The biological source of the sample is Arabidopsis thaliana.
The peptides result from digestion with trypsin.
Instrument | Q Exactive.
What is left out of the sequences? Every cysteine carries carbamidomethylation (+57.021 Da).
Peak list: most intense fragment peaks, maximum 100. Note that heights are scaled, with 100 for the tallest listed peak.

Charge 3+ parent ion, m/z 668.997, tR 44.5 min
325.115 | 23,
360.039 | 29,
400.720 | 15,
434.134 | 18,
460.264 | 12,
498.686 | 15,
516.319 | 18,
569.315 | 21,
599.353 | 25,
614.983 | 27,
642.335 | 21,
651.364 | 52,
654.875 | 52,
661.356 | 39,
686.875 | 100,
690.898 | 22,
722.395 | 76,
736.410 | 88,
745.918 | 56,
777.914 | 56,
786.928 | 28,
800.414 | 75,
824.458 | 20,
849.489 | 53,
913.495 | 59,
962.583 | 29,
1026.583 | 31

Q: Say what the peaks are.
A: y4+ 516.319, y6+ 800.414, y7+ 913.495, y8+ 1026.583, y10++ 651.364, y11++ 686.875, y12++ 722.395, b4+ 434.134, y5-CH4SO+ 599.353, y6-CH4SO+ 736.410, y8-CH4SO+ 962.583, y9-NH3++ 569.315, y11-CH4SO++ 654.875, y13-NH3++ 777.914

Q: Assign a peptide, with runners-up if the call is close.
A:
  DNGM(+15.99)QAAFQLLHM(+15.99)VLER (confidence 99%)

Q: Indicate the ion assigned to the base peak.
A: mz=686.875; ion=y11++; description=the last 11 residues (AFQLLHMVLER), charge 2+